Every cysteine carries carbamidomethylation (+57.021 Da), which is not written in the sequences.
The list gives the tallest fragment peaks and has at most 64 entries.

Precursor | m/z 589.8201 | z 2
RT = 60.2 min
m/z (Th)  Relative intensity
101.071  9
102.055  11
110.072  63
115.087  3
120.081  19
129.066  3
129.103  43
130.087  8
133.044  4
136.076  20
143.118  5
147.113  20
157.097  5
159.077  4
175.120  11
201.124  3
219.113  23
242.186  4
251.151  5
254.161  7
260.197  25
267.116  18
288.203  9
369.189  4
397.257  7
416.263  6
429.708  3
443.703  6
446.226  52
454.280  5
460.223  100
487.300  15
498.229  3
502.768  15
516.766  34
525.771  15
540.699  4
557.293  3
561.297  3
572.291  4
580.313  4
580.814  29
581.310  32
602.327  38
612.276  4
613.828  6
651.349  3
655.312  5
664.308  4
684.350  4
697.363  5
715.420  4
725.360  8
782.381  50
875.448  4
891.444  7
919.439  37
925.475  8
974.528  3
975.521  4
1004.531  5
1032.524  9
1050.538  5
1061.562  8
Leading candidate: PRDENLGHLK (very strong)
Modifications: none
Formula: C50H83N17O16
Calculated mass: 1177.6204 Da
Mass error: +4.5 ppm
Matched intensity: 60%
Bond coverage: 8 of 9
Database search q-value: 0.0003
Neutral mass: 1177.626 Da
Order taken from the database: P1-R2
Annotation:
460.223: b8^2
110.072: H immonium
782.381: b7
129.103: y1-H2O
919.439: b8
516.766: b9^2
581.310: precursor-NH3^2
580.814: precursor-H2O^2
260.197: y2
147.113: y1
102.055: E immonium
1032.524: b9
130.087: y1-NH3
725.360: b6
925.475: y8
397.257: y3
891.444: a8
254.161: b2
454.280: y4
697.363: a6
251.151: internal HL
1004.531: a9
242.186: y2-H2O
612.276: b5
369.189: b3
498.229: b4

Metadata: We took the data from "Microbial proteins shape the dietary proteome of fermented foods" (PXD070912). The protease here was trypsin. Acquisition: HCD on Orbitrap Exploris 480.